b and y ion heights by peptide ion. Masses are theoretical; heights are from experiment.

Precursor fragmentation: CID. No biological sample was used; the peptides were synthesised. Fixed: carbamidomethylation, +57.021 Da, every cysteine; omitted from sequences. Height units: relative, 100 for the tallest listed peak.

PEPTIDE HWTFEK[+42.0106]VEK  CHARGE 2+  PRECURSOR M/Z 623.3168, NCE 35
276.155 | 3 "y2"
324.146 | 51 "b2"
375.224 | 3 "y3"
425.193 | 3 "b3"
436.208 | 2 "b6^2"
545.329 | 10 "y4"
550.264 | 3 "b8^2"
554.787 | 9 "y8^2"
572.262 | 1 "b4"
674.372 | 4 "y5"
701.304 | 4 "b5"
821.440 | 18 "y6"
871.410 | 6 "b6"
922.488 | 100 "y7"
970.478 | 9 "b7"
1099.521 | 9 "b8"
1108.567 | 42 "y8"

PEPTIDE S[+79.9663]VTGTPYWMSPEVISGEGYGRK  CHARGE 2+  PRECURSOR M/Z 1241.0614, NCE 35
523.299 | 2 "y4"
580.320 | 13 "y5"
689.852 | 1 "y13^2"
709.363 | 2 "y6"
755.372 | 2 "y14^2"
766.384 | 11 "y7"
786.307 | 1 "b7"
848.412 | 6 "y15^2"
853.416 | 27 "y8"
929.943 | 2 "y16^2"
966.500 | 21 "y9"
972.386 | 2 "b8"
978.470 | 100 "y17^2"
1028.994 | 9 "y18^2"
1057.504 | 29 "y19^2"
1065.569 | 12 "y10"
1103.427 | 5 "b9"
1108.028 | 39 "y20^2"
1157.562 | 24 "y21^2"
1168.009 | 21 "b21^2"
1190.459 | 3 "b10"
1194.611 | 9 "y11"
1291.664 | 39 "y12"
1378.696 | 46 "y13"
1416.554 | 1 "b12"
1509.737 | 23 "y14"
1695.816 | 17 "y15"
1858.879 | 3 "y16"
1955.932 | 13 "y17"

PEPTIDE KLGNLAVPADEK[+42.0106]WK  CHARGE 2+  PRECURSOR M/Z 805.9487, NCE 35
242.186 | 4 "b2"
299.208 | 1 "b3"
333.192 | 2 "y2"
397.250 | 1 "b8^2"
413.251 | 2 "b4"
432.769 | 1 "b9^2"
490.282 | 8 "b10^2"
503.298 | 5 "y3"
526.335 | 5 "b5"
554.803 | 1 "b11^2"
597.372 | 6 "b6"
599.827 | 11 "y10^2"
632.340 | 15 "y4"
639.856 | 2 "b12^2"
685.359 | 1 "y12^2"
696.440 | 45 "b7"
732.896 | 3 "b13^2"
741.901 | 5 "y13^2"
747.367 | 3 "y5"
793.493 | 2 "b8"
864.530 | 2 "b9"
915.457 | 100 "y7"
979.557 | 12 "b10"
1014.525 | 18 "y8"
1085.563 | 22 "y9"
1108.600 | 3 "b11"
1198.647 | 5 "y10"
1278.705 | 9 "b12"
1312.690 | 2 "y11"
1369.711 | 7 "y12"
1464.785 | 4 "b13"
1482.795 | 3 "y13"

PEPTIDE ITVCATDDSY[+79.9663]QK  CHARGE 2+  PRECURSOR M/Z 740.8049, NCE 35
215.139 | 2 "b2"
275.171 | 3 "y2"
314.207 | 2 "b3"
468.671 | 1 "y7^2"
474.238 | 11 "b4"
518.201 | 21 "y3"
545.275 | 8 "b5"
584.205 | 32 "y9^2"
605.233 | 29 "y4"
633.739 | 100 "y10^2"
646.323 | 5 "b6"
684.263 | 22 "y11^2"
720.260 | 32 "y5"
761.350 | 10 "b7"
835.287 | 46 "y6"
876.377 | 13 "b8"
936.335 | 85 "y7"
963.409 | 5 "b9"
1007.372 | 84 "y8"
1167.402 | 63 "y9"
1206.438 | 6 "b10"
1266.471 | 27 "y10"
1334.497 | 9 "b11"
1367.518 | 3 "y11"

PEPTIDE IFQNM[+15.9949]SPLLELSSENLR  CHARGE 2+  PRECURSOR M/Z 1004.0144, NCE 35
389.218 | 4 "b3"
402.246 | 11 "y3"
503.261 | 3 "b4"
531.289 | 9 "y4"
587.327 | 1 "y10^2"
618.321 | 33 "y5"
635.854 | 1 "y11^2"
650.297 | 11 "b5"
705.353 | 76 "y6"
737.329 | 11 "b6"
809.909 | 7 "y14^2"
818.437 | 74 "y7"
834.381 | 2 "b7"
873.938 | 43 "y15^2"
947.466 | 100 "b8"
1060.563 | 54 "y9"
1173.647 | 11 "y10"
1189.592 | 24 "b10"
1270.700 | 82 "y11"
1302.676 | 21 "b11"
1357.732 | 48 "y12"
1389.708 | 7 "b12"
1476.740 | 3 "b13"
1504.768 | 10 "y13"
1605.783 | 5 "b14"
1618.811 | 15 "y14"
1719.826 | 2 "b15"
1746.869 | 2 "y15"
1832.910 | 4 "b16"

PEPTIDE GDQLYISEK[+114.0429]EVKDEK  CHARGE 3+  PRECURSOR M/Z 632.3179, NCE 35
276.155 | 11 "y2"
301.114 | 12 "b3"
414.198 | 12 "b4"
495.267 | 3 "y7^2"
519.277 | 1 "y4"
559.788 | 7 "y8^2"
574.783 | 30 "b9^2"
577.262 | 8 "b5"
603.304 | 31 "y9^2"
659.846 | 36 "y10^2"
690.346 | 5 "b6"
741.378 | 100 "y11^2"
777.378 | 1 "b7"
797.920 | 49 "y12^2"
810.399 | 45 "b13^2"
861.949 | 21 "y13^2"
874.921 | 2 "b14^2"

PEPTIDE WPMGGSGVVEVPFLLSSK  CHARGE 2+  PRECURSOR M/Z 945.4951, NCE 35
321.177 | 9 "y3"
415.180 | 10 "b3"
434.261 | 9 "y4"
472.201 | 3 "b4"
529.223 | 3 "b5"
547.345 | 7 "y5"
609.361 | 1 "y11^2"
616.255 | 4 "b6"
637.871 | 3 "y12^2"
673.276 | 4 "b7"
681.387 | 1 "y13^2"
694.413 | 3 "y6"
709.898 | 2 "y14^2"
738.409 | 2 "y15^2"
772.345 | 14 "b8"
791.466 | 100 "y7"
803.929 | 3 "y16^2"
852.455 | 43 "y17^2"
871.413 | 16 "b9"
890.535 | 32 "y8"
1000.456 | 11 "b10"
1019.577 | 42 "y9"
1099.524 | 34 "b11"
1118.646 | 60 "y10"
1217.714 | 10 "y11"
1274.735 | 20 "y12"
1343.645 | 8 "b13"
1361.767 | 9 "y13"
1418.789 | 9 "y14"
1456.729 | 6 "b14"
1475.810 | 19 "y15"
1569.813 | 6 "b15"
1606.851 | 10 "y16"
1656.845 | 3 "b16"
1703.904 | 1 "y17"
1743.877 | 1 "b17"